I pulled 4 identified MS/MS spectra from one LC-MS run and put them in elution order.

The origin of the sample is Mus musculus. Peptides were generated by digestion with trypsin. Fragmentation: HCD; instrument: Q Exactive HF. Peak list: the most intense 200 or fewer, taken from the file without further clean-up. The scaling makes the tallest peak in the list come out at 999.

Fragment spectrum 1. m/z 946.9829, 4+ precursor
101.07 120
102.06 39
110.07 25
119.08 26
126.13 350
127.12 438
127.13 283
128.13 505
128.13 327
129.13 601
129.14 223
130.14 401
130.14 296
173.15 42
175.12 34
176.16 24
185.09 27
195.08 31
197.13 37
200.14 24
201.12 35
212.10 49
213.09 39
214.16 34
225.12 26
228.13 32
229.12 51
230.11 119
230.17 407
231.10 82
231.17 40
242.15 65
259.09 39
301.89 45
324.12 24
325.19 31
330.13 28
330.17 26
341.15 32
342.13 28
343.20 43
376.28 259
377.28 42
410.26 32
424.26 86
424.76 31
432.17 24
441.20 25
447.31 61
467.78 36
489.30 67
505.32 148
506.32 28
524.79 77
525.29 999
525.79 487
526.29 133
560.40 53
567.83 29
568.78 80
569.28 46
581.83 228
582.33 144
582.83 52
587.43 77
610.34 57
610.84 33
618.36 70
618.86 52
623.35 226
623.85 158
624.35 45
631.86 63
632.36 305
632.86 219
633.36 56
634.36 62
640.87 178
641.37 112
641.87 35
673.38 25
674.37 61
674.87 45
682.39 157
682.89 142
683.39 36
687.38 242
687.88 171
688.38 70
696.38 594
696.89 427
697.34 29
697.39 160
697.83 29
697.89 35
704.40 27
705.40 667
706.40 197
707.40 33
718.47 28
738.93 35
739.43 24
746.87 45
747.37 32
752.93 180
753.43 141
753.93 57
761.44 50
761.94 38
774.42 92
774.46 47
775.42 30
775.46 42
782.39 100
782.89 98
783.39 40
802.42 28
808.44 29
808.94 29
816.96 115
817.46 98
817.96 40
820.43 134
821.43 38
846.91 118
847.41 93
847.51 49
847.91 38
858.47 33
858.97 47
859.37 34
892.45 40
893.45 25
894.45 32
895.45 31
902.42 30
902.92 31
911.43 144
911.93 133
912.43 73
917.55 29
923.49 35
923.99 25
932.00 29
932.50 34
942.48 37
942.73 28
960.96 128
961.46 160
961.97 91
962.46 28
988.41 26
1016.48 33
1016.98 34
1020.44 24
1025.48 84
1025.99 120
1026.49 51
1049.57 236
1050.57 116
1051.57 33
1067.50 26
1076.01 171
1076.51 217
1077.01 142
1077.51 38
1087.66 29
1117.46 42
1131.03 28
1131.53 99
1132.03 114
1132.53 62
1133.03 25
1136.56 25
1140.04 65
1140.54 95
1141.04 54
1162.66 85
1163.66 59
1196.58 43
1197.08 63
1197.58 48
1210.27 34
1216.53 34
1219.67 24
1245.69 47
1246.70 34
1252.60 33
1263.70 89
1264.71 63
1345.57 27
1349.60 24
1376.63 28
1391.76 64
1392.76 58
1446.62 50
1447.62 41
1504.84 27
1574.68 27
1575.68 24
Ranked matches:
1) [TMT6plex]-K[TMT6plex]MESDLTQLQTEVEEAVQEC[Carbamidomethyl]RN[Deamidated]AEEK[TMT6plex] picked at isotope +2 | probable
Modifications: a TMT 6/10/11-plex tag on the N-terminus, a TMT 6/10/11-plex tag on K1, carbamidomethylation on C20, deamidation on N22 and a TMT 6/10/11-plex tag on K26
Explained intensity: 82%
Protein: Myosin-6 (Myh6, Q02566)
Taxon: Mus musculus
Explained peaks: 101.07: imm. Q, 102.06: imm. E, 126.13: tag reporter, 127.12: tag reporter, 127.13: tag reporter, 128.13: tag reporter, 128.13: tag reporter, 129.13: tag reporter, 129.14: tag reporter, 130.14: tag reporter, 130.14: tag reporter, 200.14: int VQ-CO, 201.12: int DL-CO, 212.10: int TQ-H2O, 213.09: int TE-H2O, 214.16: int QL-CO, 228.13: int VQ, 229.12: int DL, 230.11: int TQ, 230.17: whole tag, 231.10: int TE, 231.17: whole tag M+1, 242.15: int QL, 259.09: int EE, 325.19: int LTQ-H2O, 330.13: int EEA, 330.17: int DLT, 343.20: int LTQ, 376.28: y1, 377.28: y1 M+1, 424.26: b3(2+), 424.76: b3(2+) M+1, 432.17: int C[Carbamidomethyl]RN[Deamidated], 467.78: b4(2+), 505.32: y2, 506.32: y2 M+1, 525.29: b5(2+), 525.79: b5(2+) M+1, 526.29: b5(2+) M+2, 568.78: y7(2+), 569.28: y7(2+) M+1, 581.83: b6(2+), 582.33: b6(2+) M+1, 582.83: b6(2+) M+2, 587.43: b1, 623.35: b7-H2O(2+), 623.85: b7-H2O(2+) M+1, 624.35: b7-H2O(2+) M+2, 632.36: b7(2+), 632.86: b7(2+) M+1, 633.36: b7(2+) M+2, 634.36: y3, 696.38: b8(2+), 696.89: b8(2+) M+1, 697.34: y9(2+), 697.39: b8(2+) M+2, 697.83: y9(2+) M+1, 697.89: b8(2+) M+3, 705.40: y4, 706.40: y4 M+1, 707.40: y4 M+2, 718.47: b2, 746.87: y10(2+), 747.37: y10(2+) M+1, 752.93: b9(2+), 753.43: b9(2+) M+1, 753.93: b9(2+) M+2, 782.39: y11(2+), 782.89: y11(2+) M+1, 783.39: y11(2+) M+2, 802.42: y5-H2O, 808.44: b10-NH3(2+), 808.94: b10-NH3(2+) M+1, 816.96: b10(2+), 817.46: b10(2+) M+1, 817.96: b10(2+) M+2, 820.43: y5, 821.43: y5 M+1, 846.91: y12(2+), 847.41: y12(2+) M+1, 847.51: b3, 847.91: y12(2+) M+2, 858.47: b11-H2O(2+), 858.97: b11-H2O(2+) M+1, 902.42: y13-H2O(2+), 902.92: y13-H2O(2+) M+1, 911.43: y13(2+), 911.93: y13(2+) M+1, 912.43: y13(2+) M+2, 923.49: b12-NH3(2+), 923.99: b12-NH3(2+) M+1, 932.00: b12(2+), 932.50: b12(2+) M+1, 960.96: y14(2+), 961.46: y14(2+) M+1, 961.97: y14(2+) M+2, 962.46: y14(2+) M+3, 1016.48: y15-H2O(2+), 1016.98: y15-H2O(2+) M+1, 1025.48: y15(2+), 1025.99: y15(2+) M+1, 1026.49: y15(2+) M+2, 1049.57: b5, 1050.57: b5 M+1, 1051.57: b5 M+2, 1076.01: y16(2+), 1076.51: y16(2+) M+1, 1077.01: y16(2+) M+2, 1077.51: y16(2+) M+3, 1131.03: y17-H2O(2+), 1131.53: y17-NH3(2+), 1132.03: y17-NH3(2+) M+1, 1132.53: y17-NH3(2+) M+2, 1133.03: y17-NH3(2+) M+3, 1136.56: y7, 1140.04: y17(2+), 1140.54: y17(2+) M+1, 1141.04: y17(2+) M+2, 1162.66: b6, 1163.66: b6 M+1, 1196.58: y18(2+), 1197.08: y18(2+) M+1, 1197.58: y18(2+) M+2, 1245.69: b7-H2O, 1246.70: b7-H2O M+1, 1263.70: b7, 1264.71: b7 M+1, 1376.63: y9-NH3, 1391.76: b8, 1392.76: b8 M+1, 1504.84: b9

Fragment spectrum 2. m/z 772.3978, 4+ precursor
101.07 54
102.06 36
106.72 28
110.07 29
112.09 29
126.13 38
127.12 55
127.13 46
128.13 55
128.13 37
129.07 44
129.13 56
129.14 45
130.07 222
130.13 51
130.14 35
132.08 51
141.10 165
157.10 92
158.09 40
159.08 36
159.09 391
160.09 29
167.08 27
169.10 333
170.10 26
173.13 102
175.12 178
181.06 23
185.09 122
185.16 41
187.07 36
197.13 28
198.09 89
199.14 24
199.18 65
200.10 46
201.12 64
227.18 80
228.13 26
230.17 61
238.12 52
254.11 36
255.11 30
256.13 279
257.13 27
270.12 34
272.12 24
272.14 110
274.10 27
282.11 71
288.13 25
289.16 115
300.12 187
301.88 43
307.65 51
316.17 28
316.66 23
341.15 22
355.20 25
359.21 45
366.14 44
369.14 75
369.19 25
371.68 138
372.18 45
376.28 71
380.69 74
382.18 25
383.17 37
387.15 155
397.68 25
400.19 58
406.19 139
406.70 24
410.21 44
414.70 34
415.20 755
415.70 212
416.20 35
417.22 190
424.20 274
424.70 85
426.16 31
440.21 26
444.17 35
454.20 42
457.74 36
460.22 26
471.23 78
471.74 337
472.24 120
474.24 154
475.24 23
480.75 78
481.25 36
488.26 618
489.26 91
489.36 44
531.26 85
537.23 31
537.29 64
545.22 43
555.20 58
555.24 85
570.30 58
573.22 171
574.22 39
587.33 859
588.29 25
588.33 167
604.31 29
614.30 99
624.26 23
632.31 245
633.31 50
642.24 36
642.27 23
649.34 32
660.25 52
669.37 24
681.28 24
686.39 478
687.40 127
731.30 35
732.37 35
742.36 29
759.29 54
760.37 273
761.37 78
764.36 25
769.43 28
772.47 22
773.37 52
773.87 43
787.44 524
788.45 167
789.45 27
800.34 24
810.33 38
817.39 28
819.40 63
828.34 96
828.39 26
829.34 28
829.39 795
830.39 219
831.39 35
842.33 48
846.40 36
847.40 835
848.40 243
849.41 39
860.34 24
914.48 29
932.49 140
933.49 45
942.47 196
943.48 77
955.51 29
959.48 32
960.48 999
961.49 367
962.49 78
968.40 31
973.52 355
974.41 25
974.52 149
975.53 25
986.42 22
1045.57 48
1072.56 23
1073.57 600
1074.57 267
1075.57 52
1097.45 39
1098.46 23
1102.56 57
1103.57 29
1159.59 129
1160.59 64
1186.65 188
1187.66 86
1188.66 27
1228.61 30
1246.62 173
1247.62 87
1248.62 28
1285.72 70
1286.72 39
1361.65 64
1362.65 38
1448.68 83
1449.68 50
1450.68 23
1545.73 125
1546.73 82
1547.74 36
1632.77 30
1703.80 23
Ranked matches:
1) [TMT6plex]-EDGTQSLIIVPASPSDSGEWTVVAQNR picked at isotope +1 | confident
Modifications: a TMT 6/10/11-plex tag on the N-terminus
Explained intensity: 77%
Protein: Titin (Ttn, A2ASS6)
Taxon: Mus musculus
Explained peaks: 101.07: imm. Q, 102.06: imm. E, 112.09: imm. R-NH3, 126.13: tag reporter, 127.12: tag reporter, 127.13: tag reporter, 128.13: tag reporter, 128.13: tag reporter, 129.13: tag reporter, 129.14: tag reporter, 130.13: tag reporter, 130.14: tag reporter, 141.10: int PA-CO, 157.10: int SP-CO, 158.09: y1-NH3, 159.08: int GT, 159.09: imm. W, 160.09: imm. W M+1, 167.08: int SP-H2O, 169.10: int PA, 170.10: int PA M+1, 173.13: int SL-CO, 175.12: y1, 185.09: int SP, 187.07: int GE, 197.13: int VP, 199.14: int VV, 199.18: int LI-CO, 200.10: int AQ, 201.12: int SL, 227.18: int LI, 230.17: whole tag, 238.12: int PAS-H2O, 254.11: int SPS-H2O, 256.13: int PAS, 257.13: int PAS M+1, 270.12: int WT-H2O, 272.12: int SPS, 272.14: y2-NH3, 274.10: int DGT, 282.11: int PSD-H2O, 288.13: int WT, 289.16: y2, 300.12: int PSD, 355.20: int VPAS, 359.21: b1, 387.15: int SPSD, 400.19: y3-NH3, 417.22: y3, 440.21: int PASPS, 444.17: int PSDSG, 471.23: y4-NH3, 474.24: b2, 475.24: b2 M+1, 488.26: y4, 489.26: y4 M+1, 531.26: b3, 555.24: int PASPSD, 570.30: y5-NH3, 573.22: int PSDSGE, 574.22: int PSDSGE M+1, 587.33: y5, 588.33: y5 M+1, 604.31: a4, 614.30: b4-H2O, 632.31: b4, 633.31: b4 M+1, 669.37: y6-NH3, 686.39: y6, 687.40: y6 M+1, 732.37: a5, 742.36: b5-H2O, 760.37: b5, 761.37: b5 M+1, 764.36: y14-H2O(2+), 769.43: y7-H2O, 787.44: y7, 788.45: y7 M+1, 789.45: y7 M+2, 819.40: a6, 829.39: b6-H2O, 830.39: b6-H2O M+1, 831.39: b6-H2O M+2, 847.40: b6, 848.40: b6 M+1, 849.41: b6 M+2, 932.49: a7, 933.49: a7 M+1, 942.47: b7-H2O, 943.48: b7-H2O M+1, 955.51: y8-H2O, 960.48: b7, 961.49: b7 M+1, 962.49: b7 M+2, 973.52: y8, 974.52: y8 M+1, 975.53: y8 M+2, 1045.57: a8, 1073.57: b8, 1074.57: b8 M+1, 1075.57: b8 M+2, 1102.56: y9, 1103.57: y9 M+1, 1159.59: y10, 1160.59: y10 M+1, 1186.65: b9, 1187.66: b9 M+1, 1188.66: b9 M+2, 1228.61: y11-H2O, 1246.62: y11, 1247.62: y11 M+1, 1248.62: y11 M+2, 1285.72: b10, 1286.72: b10 M+1, 1361.65: y12, 1362.65: y12 M+1, 1448.68: y13, 1449.68: y13 M+1, 1450.68: y13 M+2, 1545.73: y14, 1546.73: y14 M+1, 1547.74: y14 M+2, 1632.77: y15, 1703.80: y16

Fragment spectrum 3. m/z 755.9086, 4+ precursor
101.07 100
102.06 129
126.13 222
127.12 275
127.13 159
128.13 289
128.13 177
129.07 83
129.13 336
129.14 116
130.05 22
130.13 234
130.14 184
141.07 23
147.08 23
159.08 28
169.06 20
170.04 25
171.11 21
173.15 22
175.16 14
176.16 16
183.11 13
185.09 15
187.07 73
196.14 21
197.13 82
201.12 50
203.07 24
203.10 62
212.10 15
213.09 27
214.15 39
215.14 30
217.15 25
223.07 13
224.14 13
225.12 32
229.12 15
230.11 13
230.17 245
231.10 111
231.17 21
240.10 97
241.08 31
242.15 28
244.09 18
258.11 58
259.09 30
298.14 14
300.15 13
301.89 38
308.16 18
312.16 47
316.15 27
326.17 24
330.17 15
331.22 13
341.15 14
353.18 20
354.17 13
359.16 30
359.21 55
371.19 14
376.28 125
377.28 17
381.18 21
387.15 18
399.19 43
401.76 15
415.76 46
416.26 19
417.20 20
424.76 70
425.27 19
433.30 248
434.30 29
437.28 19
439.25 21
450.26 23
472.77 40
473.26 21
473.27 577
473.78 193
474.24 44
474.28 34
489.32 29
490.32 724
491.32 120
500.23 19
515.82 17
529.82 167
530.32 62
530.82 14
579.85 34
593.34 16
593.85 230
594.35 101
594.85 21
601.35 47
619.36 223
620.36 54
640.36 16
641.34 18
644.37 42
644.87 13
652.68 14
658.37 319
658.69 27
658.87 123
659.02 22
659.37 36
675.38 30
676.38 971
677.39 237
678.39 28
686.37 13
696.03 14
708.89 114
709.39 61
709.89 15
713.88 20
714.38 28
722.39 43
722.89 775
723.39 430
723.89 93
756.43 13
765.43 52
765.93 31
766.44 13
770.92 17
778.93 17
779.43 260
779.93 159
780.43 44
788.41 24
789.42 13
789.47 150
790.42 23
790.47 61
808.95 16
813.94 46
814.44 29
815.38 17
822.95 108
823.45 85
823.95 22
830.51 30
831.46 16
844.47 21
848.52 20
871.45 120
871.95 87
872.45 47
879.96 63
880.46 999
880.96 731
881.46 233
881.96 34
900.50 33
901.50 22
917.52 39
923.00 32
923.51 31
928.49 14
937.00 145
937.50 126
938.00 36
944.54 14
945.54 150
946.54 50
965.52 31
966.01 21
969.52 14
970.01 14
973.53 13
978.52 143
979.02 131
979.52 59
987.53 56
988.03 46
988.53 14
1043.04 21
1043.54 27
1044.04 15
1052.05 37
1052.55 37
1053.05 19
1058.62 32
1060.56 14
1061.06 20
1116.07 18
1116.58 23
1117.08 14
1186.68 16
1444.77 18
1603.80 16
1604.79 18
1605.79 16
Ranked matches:
1) [TMT6plex]-ENK[TMT6plex]N[Deamidated]LQEEISDLTEQLGEGGK[TMT6plex] picked at isotope +1 | probable
Modifications: a TMT 6/10/11-plex tag on the N-terminus, a TMT 6/10/11-plex tag on K3, deamidation on N4 and a TMT 6/10/11-plex tag on K21
Explained intensity: 89%
Protein: Myosin-6 (Myh6, Q02566)
Taxon: Mus musculus
Explained peaks: 101.07: imm. Q, 102.06: imm. E, 126.13: tag reporter, 127.12: tag reporter, 127.13: tag reporter, 128.13: tag reporter, 128.13: tag reporter, 129.13: tag reporter, 129.14: tag reporter, 130.13: tag reporter, 130.14: tag reporter, 159.08: int GE-CO, 169.06: int GE-H2O, 171.11: int LG, 183.11: int IS-H2O, 187.07: int GE, 197.13: int LT-H2O, 201.12: int IS, 203.07: int SD, 203.10: int TE-CO, 213.09: int TE-H2O, 214.15: int LQ-CO, 215.14: int LT, 217.15: y2(2+), 229.12: int N[Deamidated]L, 230.11: int QE-CO, 230.17: whole tag, 231.10: int TE, 231.17: whole tag M+1, 240.10: int QE-H2O, 241.08: int EE-H2O, 242.15: int LQ, 244.09: int GEG, 258.11: int QE, 259.09: int EE, 298.14: int ISD-H2O, 300.15: int LGE, 312.16: int EIS-H2O, 316.15: int ISD, 330.17: int EIS, 331.22: a1, 341.15: int TEQ-H2O, 353.18: int LQE-H2O, 359.16: int TEQ, 359.21: b1, 371.19: int LQE, 376.28: y1, 377.28: y1 M+1, 387.15: int QEE, 415.76: b3(2+), 416.26: b3(2+) M+1, 417.20: int SDLT, 433.30: y2, 434.30: y2 M+1, 450.26: y7-H2O(2+), 473.26: b2, 473.27: b4(2+), 473.78: b4(2+) M+1, 474.28: b4(2+) M+2, 490.32: y3, 491.32: y3 M+1, 500.23: int LQEE, 529.82: b5(2+), 530.32: b5(2+) M+1, 530.82: b5(2+) M+2, 593.85: b6(2+), 594.35: b6(2+) M+1, 594.85: b6(2+) M+2, 601.35: y4-H2O, 619.36: y4, 620.36: y4 M+1, 658.37: b7(2+), 658.87: b7(2+) M+1, 659.37: b7(2+) M+2, 676.38: y5, 677.39: y5 M+1, 678.39: y5 M+2, 713.88: b8-H2O(2+), 714.38: b8-NH3(2+), 722.89: b8(2+), 723.39: b8(2+) M+1, 723.89: b8(2+) M+2, 770.92: b9-NH3(2+), 779.43: b9(2+), 779.93: b9(2+) M+1, 780.43: b9(2+) M+2, 789.47: y6, 790.47: y6 M+1, 813.94: b10-H2O(2+), 814.44: b10-H2O(2+) M+1, 822.95: b10(2+), 823.45: b10(2+) M+1, 823.95: b10(2+) M+2, 830.51: b3, 871.45: b11-H2O(2+), 871.95: b11-H2O(2+) M+1, 872.45: b11-H2O(2+) M+2, 880.46: b11(2+), 880.96: b11(2+) M+1, 881.46: b11(2+) M+2, 881.96: b11(2+) M+3, 900.50: y7-NH3, 901.50: y7-NH3 M+1, 917.52: y7, 928.49: b12-NH3(2+), 937.00: b12(2+), 937.50: b12(2+) M+1, 938.00: b12(2+) M+2, 945.54: b4, 946.54: b4 M+1, 978.52: b13-H2O(2+), 979.02: b13-H2O(2+) M+1, 979.52: b13-H2O(2+) M+2, 987.53: b13(2+), 988.03: b13(2+) M+1, 988.53: b13(2+) M+2, 1043.04: b14-H2O(2+), 1043.54: b14-H2O(2+) M+1, 1044.04: b14-H2O(2+) M+2, 1052.05: b14(2+), 1052.55: b14(2+) M+1, 1053.05: b14(2+) M+2, 1058.62: b5, 1116.07: b15(2+), 1116.58: b15(2+) M+1, 1117.08: b15(2+) M+2, 1186.68: b6, 1444.77: b8

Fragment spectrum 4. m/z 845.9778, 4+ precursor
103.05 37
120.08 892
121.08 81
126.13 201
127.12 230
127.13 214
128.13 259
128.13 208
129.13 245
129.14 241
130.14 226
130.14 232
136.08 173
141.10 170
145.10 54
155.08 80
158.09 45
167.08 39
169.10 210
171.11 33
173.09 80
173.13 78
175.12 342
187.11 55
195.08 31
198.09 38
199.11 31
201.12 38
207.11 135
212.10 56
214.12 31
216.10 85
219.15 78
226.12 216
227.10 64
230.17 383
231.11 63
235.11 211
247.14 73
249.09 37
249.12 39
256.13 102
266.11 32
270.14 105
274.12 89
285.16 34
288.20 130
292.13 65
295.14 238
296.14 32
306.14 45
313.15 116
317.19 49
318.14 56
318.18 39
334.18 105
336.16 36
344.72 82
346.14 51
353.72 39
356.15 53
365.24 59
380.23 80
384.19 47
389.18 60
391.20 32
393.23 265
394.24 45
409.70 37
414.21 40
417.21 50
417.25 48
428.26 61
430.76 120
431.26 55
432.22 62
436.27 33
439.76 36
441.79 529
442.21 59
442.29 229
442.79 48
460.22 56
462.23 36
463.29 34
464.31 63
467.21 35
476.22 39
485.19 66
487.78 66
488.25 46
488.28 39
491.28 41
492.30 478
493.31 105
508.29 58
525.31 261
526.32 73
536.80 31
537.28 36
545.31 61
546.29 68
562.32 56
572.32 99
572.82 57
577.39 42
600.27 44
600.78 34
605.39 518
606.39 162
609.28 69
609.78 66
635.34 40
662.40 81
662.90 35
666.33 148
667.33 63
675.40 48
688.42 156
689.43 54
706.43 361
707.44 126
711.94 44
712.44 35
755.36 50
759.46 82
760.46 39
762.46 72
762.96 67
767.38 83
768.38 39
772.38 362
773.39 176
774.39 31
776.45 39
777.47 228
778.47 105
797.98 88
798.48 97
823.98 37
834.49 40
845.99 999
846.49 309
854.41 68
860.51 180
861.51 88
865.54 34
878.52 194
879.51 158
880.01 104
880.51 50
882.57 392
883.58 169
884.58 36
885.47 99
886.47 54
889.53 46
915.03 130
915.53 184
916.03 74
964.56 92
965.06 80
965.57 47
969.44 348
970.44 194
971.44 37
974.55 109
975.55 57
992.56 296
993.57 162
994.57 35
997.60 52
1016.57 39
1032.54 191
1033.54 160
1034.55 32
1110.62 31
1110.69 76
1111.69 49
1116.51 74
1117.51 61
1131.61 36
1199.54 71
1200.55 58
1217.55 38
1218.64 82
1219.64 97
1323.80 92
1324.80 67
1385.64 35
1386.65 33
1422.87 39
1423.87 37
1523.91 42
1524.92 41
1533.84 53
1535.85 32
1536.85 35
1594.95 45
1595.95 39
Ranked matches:
1) [TMT6plex]-YVITATNPAGSFVAYATVNVLDK[TMT6plex]PGPVR picked at isotope +2 | confident
Modifications: a TMT 6/10/11-plex tag on the N-terminus and a TMT 6/10/11-plex tag on K23
Explained intensity: 66%
Protein: Titin (Ttn, A2ASS6)
Taxon: Mus musculus
Explained peaks: 120.08: imm. F, 121.08: imm. F M+1, 126.13: tag reporter, 127.12: tag reporter, 127.13: tag reporter, 128.13: tag reporter, 128.13: tag reporter, 129.13: tag reporter, 129.14: tag reporter, 130.14: tag reporter, 130.14: tag reporter, 136.08: imm. Y, 141.10: int PA-CO, 145.10: int TA-CO, 155.08: int PG, 158.09: y1-NH3, 169.10: int PA, 171.11: int VA, 173.09: int TA, 173.13: int TV-CO, 175.12: y1, 198.09: int TN-H2O, 201.12: int TV, 207.11: int SF-CO, 212.10: int NP, 214.12: int VN, 216.10: int TN, 219.15: int FV-CO, 226.12: int PAG, 230.17: whole tag, 235.11: int SF, 247.14: int FV, 274.12: int GSF-H2O, 292.13: int GSF, 295.14: int TNP-H2O, 296.14: int TNP-H2O M+1, 306.14: int AYA, 313.15: int TNP, 318.14: int YAT-H2O, 318.18: int FVA, 334.18: int SFV, 336.16: int YAT, 365.24: a1, 391.20: int GSFV, 393.23: b1, 394.24: b1 M+1, 428.26: y4, 441.79: y6(2+), 442.29: y6(2+) M+1, 442.79: y6(2+) M+2, 460.22: int PAGSF, 464.31: a2, 492.30: b2, 493.31: b2 M+1, 508.29: y5-NH3, 525.31: y5, 526.32: y5 M+1, 577.39: a3, 605.39: b3, 606.39: b3 M+1, 662.40: y10(2+), 662.90: y10(2+) M+1, 688.42: b4-H2O, 689.43: b4-H2O M+1, 706.43: b4, 707.44: b4 M+1, 711.94: y11(2+), 712.44: y11(2+) M+1, 759.46: b5-H2O, 760.46: b5-H2O M+1, 762.46: y12(2+), 762.96: y12(2+) M+1, 777.47: b5, 778.47: b5 M+1, 797.98: y13(2+), 798.48: y13(2+) M+1, 860.51: b6-H2O, 861.51: b6-H2O M+1, 865.54: y6-NH3, 878.52: b6, 879.51: b6 M+1, 880.51: b6 M+2, 882.57: y6, 883.58: y6 M+1, 884.58: y6 M+2, 915.03: y15(2+), 915.53: y15(2+) M+1, 916.03: y15(2+) M+2, 964.56: y16(2+), 965.06: y16(2+) M+1, 965.57: y16(2+) M+2, 974.55: b7-H2O, 975.55: b7-H2O M+1, 992.56: b7, 993.57: b7 M+1, 994.57: b7 M+2, 997.60: y7, 1110.69: y8, 1111.69: y8 M+1, 1323.80: y10, 1324.80: y10 M+1, 1422.87: y11, 1423.87: y11 M+1, 1523.91: y12, 1524.92: y12 M+1, 1594.95: y13, 1595.95: y13 M+1